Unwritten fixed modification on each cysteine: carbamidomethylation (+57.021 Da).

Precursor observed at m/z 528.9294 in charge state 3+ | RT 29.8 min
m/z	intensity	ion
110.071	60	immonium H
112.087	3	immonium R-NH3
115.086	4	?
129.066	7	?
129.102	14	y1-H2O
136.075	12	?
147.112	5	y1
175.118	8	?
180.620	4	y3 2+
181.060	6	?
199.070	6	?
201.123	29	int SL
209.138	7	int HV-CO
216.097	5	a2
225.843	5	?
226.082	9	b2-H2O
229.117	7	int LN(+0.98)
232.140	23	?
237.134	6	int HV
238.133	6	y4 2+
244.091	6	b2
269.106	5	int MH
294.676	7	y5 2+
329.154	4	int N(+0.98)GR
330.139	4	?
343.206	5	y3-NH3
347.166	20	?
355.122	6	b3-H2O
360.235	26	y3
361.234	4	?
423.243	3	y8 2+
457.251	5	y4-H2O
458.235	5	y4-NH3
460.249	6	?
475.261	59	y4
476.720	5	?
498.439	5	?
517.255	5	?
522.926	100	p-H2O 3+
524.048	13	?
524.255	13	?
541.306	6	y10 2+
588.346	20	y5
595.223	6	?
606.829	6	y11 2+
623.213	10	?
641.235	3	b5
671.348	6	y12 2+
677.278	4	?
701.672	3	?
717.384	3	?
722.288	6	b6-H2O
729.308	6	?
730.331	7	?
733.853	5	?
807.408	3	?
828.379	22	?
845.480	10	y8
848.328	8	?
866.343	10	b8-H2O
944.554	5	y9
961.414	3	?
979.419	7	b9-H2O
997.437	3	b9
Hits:
#1 ENEMHVGSLLN(+0.98)GRK: near certain, 99%
Modified residues: deamidation on N11; Chemical formula: C65H109N21O23S; Theoretical neutral mass: 1583.7726 Da; Precursor error: -3.9 ppm; Intensity explained: 67%; Neutral mass: 1583.766 Da; Residues whose order the peaks leave open: E1-N2, G7-L9, G12-R13

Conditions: Source species: Homo sapiens. Sample conditions: strain: Expi293F; material: purified recombinant PBAF complex bound to acetylated nucleosome; treatment: DSS cross-linking with ADP-BeF3. Digestion was done with trypsin. The peptide ions were fragmented by HCD; the mass spectrometer was Q Exactive.